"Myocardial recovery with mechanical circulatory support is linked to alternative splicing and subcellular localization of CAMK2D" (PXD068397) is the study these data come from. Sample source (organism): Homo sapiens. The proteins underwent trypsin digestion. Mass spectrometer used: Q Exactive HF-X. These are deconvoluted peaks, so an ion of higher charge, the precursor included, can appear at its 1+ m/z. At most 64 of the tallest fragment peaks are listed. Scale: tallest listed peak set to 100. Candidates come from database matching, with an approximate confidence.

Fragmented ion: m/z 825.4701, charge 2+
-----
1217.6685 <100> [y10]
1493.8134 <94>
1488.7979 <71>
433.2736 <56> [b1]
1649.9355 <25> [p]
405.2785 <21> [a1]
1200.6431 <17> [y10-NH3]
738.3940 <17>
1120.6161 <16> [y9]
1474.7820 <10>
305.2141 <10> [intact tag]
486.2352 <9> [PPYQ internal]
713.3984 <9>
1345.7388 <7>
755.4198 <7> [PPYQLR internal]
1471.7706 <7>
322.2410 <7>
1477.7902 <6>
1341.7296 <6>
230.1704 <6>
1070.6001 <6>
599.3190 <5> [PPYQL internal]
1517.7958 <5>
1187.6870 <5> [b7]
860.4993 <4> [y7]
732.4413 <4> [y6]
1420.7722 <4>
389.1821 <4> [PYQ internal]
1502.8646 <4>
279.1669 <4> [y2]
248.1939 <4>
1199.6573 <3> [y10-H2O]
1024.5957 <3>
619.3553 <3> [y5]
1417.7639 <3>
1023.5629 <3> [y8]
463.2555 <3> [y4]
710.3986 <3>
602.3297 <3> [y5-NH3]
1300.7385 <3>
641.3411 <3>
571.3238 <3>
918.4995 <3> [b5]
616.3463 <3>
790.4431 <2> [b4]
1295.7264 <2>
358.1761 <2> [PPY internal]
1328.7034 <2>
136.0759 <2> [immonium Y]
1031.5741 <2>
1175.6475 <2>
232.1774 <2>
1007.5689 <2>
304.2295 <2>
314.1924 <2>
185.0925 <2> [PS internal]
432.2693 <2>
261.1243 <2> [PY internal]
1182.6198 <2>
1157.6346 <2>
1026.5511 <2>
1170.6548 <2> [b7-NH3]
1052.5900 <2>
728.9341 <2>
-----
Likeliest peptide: (tmtpro)-QPPYQLRPSLF (confidence 99%)
Formula: C72[13C]7H121N17[15N]2O19; Precursor mass error: -0.3 ppm; Explained intensity: 51%; Bond coverage: 8 of 10; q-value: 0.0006; From protein: Synaptopodin (SYNPO, Q8N3V7); Species: Homo sapiens; Specificity: one end was not made by the enzyme; Stretches of unproven order: P8-S9, L10-F11